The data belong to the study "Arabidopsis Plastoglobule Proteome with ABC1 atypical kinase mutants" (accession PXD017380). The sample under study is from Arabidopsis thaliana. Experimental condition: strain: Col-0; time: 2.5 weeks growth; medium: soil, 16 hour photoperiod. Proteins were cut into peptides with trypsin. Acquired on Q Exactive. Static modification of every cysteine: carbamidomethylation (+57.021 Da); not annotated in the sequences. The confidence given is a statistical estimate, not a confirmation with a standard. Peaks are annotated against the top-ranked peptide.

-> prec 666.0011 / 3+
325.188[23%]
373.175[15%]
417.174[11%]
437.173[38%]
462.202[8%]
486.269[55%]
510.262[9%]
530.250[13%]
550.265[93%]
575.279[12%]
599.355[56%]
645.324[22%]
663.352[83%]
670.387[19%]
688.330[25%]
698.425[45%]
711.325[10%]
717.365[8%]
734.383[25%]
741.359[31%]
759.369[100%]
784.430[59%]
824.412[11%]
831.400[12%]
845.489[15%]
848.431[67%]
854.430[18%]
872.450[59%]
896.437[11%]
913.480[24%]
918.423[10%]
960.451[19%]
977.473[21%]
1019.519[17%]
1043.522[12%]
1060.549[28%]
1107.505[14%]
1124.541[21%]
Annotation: y4 = 550.27 | y5 +L = 663.35 | y6 +A = 734.38 | y7 +N = 848.43 | y8 +E = 977.47 | y9 +F = 1124.54 | b3 +NPL = 325.19 | b6 +SFE = 688.33 | b7 +A = 759.37 | b8 +L = 872.45 | b9 +F = 1019.52 | y4-CH4SO = 486.27 | y5-CH4SO = 599.36 | y6-CH4SO = 670.39 | y6-NH3 = 717.37 | y7-CH4SO = 784.43 | y7-NH3 = 831.40 | y8-CH4SO = 913.48 | y8-NH3 = 960.45 | y9-CH4SO = 1060.55 | y9-NH3 = 1107.51 | b7-H2O = 741.36 | internal FENA = 462.20 | internal PLSFEA = 645.32
Sequences that fit:
1. NPLSFEALFENALLM(+15.99)DR: almost certain, 99%
PTMs: oxidation on M15
Formula: C89H138N22O28S
Calculated mass: 1994.9772 Da
Bonds covered: 9 of 16
Precursor neutral mass: 1994.981 Da
Order taken from the database: N1-L3, S4-E6, L14-R17